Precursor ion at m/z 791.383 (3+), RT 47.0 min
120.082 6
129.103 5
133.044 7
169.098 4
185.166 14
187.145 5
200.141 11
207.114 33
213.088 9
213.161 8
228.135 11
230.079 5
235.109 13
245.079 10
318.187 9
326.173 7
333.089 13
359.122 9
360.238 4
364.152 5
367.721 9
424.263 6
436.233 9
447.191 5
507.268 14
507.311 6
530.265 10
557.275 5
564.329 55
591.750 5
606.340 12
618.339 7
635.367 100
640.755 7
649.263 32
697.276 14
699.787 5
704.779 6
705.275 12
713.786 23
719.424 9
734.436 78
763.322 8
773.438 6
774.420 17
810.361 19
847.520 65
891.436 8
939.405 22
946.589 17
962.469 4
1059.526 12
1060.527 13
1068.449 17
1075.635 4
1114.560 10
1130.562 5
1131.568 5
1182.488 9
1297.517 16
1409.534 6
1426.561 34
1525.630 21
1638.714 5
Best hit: DGC[Carbamidomethyl]LNHIEENDEVLVAGFGRK [99%]
PTMs: carbamidomethylation on C3
Molecular formula: C100H158N30O35S
Monoisotopic mass: 2371.1227 Da
Intensity explained: 76%
Bonds covered: 14 of 20
From protein: Small ribosomal subunit protein uS12 (LOC113494599, A0A7E5VKI7)
Protein positions: 88-108
Measured neutral mass: 2371.127 Da
Order taken from the database: D1-C3, L4-H6, G19-K21
Labelled peaks: 360.24 y3; 507.31 y4; 564.33 y5; 635.37 y6; 318.19 y6++; 734.44 y7; 367.72 y7++; 847.52 y8; 424.26 y8++; 946.59 y9; 1075.64 y10; 333.09 b3; 697.28 b6; 810.36 b7; 939.41 b8; 1068.45 b9; 1182.49 b10; 591.75 b10++; 1297.52 b11; 649.26 b11++; 1426.56 b12; 713.79 b12++; 1525.63 b13; 763.32 b13++; 1638.71 b14; 129.10 y1-H2O; 618.34 y6-NH3; 640.76 b11-NH3++; 1409.53 b12-NH3; 704.78 b12-H2O++; 705.28 b12-NH3++; 185.17 int(VL-CO); 200.14 int(LN-CO); 213.16 int(VL); 228.14 int(LN); 230.08 int(ND); 245.08 int(DE); 359.12 int(END); 120.08 F immonium; 133.04 C(cam) immonium

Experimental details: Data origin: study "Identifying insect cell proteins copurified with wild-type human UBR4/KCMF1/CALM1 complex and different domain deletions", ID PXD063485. Sample: Trichoplusia ni. Digestion of the proteins employed trypsin. Measured on Orbitrap Exploris 480 (HCD).